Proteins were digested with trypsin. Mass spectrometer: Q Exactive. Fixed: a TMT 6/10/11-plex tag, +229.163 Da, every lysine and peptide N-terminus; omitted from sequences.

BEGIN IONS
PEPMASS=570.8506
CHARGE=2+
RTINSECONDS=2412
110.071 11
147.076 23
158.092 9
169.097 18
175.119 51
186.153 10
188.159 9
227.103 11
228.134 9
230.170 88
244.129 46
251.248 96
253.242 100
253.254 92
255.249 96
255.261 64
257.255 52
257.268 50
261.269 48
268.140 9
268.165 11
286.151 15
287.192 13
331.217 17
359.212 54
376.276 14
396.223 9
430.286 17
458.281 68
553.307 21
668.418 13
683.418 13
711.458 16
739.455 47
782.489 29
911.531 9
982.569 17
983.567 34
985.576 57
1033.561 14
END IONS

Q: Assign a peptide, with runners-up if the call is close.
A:
1. EVLPAVQR | very strong

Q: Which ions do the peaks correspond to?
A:
ion	m/z
y1+ +R	175.119
y6+	683.418
y7+ +V	782.489
b1+ +E	359.212
b2+ +V	458.281
b4+ +LP	668.418
b5+ +A	739.455
y1-NH3+	158.092
y2-NH3+	286.151
y5-NH3+	553.307
a1+	331.217
a2+	430.286
a5+	711.458
internal PAV	268.165
internal PAVQ	396.223
intact tag	230.170

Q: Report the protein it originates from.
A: Prefoldin subunit 2 (KIW84_056311, A0A9D4WZ13, Pisum sativum), residues 113 to 120.

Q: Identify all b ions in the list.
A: b1, b2, b4 and b5.

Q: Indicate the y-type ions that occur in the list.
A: y1, y6 and y7.